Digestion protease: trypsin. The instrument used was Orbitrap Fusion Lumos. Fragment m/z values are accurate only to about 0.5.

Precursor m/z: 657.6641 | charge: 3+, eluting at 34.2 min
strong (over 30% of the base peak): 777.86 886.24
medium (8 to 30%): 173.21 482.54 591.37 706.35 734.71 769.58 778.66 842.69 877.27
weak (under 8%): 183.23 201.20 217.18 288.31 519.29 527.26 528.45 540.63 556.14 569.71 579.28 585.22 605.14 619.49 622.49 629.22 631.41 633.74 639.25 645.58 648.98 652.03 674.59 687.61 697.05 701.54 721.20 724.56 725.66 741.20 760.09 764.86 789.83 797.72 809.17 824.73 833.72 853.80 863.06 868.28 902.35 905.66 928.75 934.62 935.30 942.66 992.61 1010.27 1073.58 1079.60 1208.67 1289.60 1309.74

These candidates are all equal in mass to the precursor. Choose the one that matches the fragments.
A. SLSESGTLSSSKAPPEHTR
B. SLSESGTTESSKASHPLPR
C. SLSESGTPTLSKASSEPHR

B, peptide SLSESGTTESSKASHPLPR.

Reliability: 0.99
Identified fragments:
- 173.21: a2+
- 183.23: b2-H2O+
- 201.20: b2+
- 288.31: b3+
- 482.54: y4+
- 540.63: y10++
- 591.37: y17+++
- 605.14: y11++
- 619.49: y5+
- 706.35: y6+ or y13++
- 734.71: y14++
- 777.86: y15++
- 842.69: y16++
- 877.27: y17-H2O++
- 886.24: y17++
- 905.66: y8+
- 942.66: y18++
- 992.61: y9+
- 1079.60: y10+
- 1208.67: y11+
- 1309.74: y12+